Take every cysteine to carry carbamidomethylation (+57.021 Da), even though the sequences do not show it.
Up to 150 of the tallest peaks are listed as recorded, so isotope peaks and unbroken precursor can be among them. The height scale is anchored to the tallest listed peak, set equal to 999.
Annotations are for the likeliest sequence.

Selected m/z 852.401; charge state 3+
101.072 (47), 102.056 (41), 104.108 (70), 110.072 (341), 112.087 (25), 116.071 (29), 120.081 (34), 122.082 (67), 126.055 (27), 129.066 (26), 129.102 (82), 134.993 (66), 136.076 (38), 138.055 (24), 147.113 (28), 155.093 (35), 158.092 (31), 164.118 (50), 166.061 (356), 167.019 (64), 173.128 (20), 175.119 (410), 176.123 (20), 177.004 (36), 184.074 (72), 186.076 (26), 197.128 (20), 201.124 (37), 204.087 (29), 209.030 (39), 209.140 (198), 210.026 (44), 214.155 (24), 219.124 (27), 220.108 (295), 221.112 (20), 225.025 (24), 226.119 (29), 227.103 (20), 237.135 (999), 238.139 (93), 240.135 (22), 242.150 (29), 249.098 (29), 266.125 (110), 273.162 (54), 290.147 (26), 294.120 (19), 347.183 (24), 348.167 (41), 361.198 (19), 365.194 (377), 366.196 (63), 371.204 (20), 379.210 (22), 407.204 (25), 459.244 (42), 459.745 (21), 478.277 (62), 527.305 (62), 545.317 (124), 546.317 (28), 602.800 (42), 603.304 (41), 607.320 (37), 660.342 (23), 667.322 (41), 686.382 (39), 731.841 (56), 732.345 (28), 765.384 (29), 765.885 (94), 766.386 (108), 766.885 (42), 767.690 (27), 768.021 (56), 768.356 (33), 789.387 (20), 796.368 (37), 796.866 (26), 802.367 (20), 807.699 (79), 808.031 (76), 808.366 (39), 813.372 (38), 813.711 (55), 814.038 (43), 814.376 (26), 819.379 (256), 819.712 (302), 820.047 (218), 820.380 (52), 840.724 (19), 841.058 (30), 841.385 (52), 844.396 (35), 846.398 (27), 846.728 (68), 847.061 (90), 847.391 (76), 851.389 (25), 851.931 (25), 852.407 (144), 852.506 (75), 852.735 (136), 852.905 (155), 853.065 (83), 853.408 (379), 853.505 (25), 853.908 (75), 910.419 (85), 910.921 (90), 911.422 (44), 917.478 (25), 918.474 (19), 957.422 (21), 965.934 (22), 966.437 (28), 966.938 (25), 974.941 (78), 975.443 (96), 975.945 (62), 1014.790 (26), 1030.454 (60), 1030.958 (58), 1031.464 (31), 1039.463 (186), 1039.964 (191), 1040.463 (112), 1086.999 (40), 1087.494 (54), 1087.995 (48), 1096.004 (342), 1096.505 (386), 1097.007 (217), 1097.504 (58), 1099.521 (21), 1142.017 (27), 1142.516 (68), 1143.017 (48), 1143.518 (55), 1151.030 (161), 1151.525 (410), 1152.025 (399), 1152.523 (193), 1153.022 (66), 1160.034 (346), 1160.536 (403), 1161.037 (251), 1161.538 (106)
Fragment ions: 175.119 [y1+], 290.147 [y2+], 545.317 [y4+], 273.162 [y4++], 660.342 [y5+], 789.387 [y6+], 917.478 [y7+], 459.244 [y7++], 602.800 [y10++], 667.322 [y11++], 731.841 [y12++], 796.368 [y13++], 910.419 [y15++], 974.941 [y16++], 1039.463 [y17++], 1096.004 [y18++], 1160.034 [y19++], 819.379 [y20+++], 237.135 [b2+], 365.194 [b3+], 478.277 [b4+], 607.320 [b5+], 158.092 [y1-NH3+], 527.305 [y4-H2O+], 844.396 [y14-NH3++], 965.934 [y16-H2O++], 1030.454 [y17-H2O++], 1086.999 [y18-H2O++], 1151.030 [y19-H2O++], 1151.525 [y19-NH3++], 219.124 [b2-H2O+], 347.183 [b3-H2O+], 348.167 [b3-NH3+], 209.140 [a2+], 846.398 [prec-H2O+++], 846.728 [prec-NH3+++], 852.407 [prec+++], 214.155 [int(QL-CO)], 242.150 [int(QL)], 266.125 [int(HQ)], 371.204 [int(DVR)], 379.210 [int(HQL)], 101.072 [imm Q], 102.056 [imm E], 110.072 [imm H], 112.087 [imm R-NH3], 176.123 [y1+ iso1], 238.139 [b2+ iso1], 366.196 [b3+ iso1], 459.745 [y7++ iso1], 546.317 [y4+ iso1], 603.304 [y10++ iso1], 732.345 [y12++ iso1], 796.866 [y13++ iso1], 819.712 [y20+++ iso1], 820.047 [y20+++ iso2], 820.380 [y20+++ iso3], 847.061 [prec-NH3+++ iso1], 847.391 [prec-NH3+++ iso2], 852.735 [prec+++ iso1], 853.065 [prec+++ iso2], 910.921 [y15++ iso1], 911.422 [y15++ iso2], 918.474 [y7+ iso1], 966.437 [y16-H2O++ iso1], 966.938 [y16-H2O++ iso2], 975.443 [y16++ iso1], 975.945 [y16++ iso2], 1030.958 [y17-H2O++ iso1], 1031.464 [y17-H2O++ iso2], 1039.964 [y17++ iso1], 1040.463 [y17++ iso2], 1087.494 [y18-H2O++ iso1], 1087.995 [y18-H2O++ iso2], 1096.505 [y18++ iso1], 1097.007 [y18++ iso2], 1097.504 [y18++ iso3], 1152.025 [y19-NH3++ iso1], 1152.523 [y19-NH3++ iso2], 1153.022 [y19-NH3++ iso3], 1160.536 [y19++ iso1], 1161.037 [y19++ iso2], 1161.538 [y19++ iso3]
Suggested sequence: VHQLEEDLEEESAEKEDVRDR [0.99]
Modified residues: none
Monoisotopic mass: 2554.1783 Da
Explained intensity: 73%
Bond coverage: 16 of 20
Residues whose order the peaks leave open: D7-L8, S12-E14, V18-R19

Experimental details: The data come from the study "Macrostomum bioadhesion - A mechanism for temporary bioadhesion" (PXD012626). Source species: Macrostomum lignano. Sample details: strain: DV1. The proteins were cleaved with trypsin. Spectra were acquired by HCD fragmentation; the instrument was Q Exactive.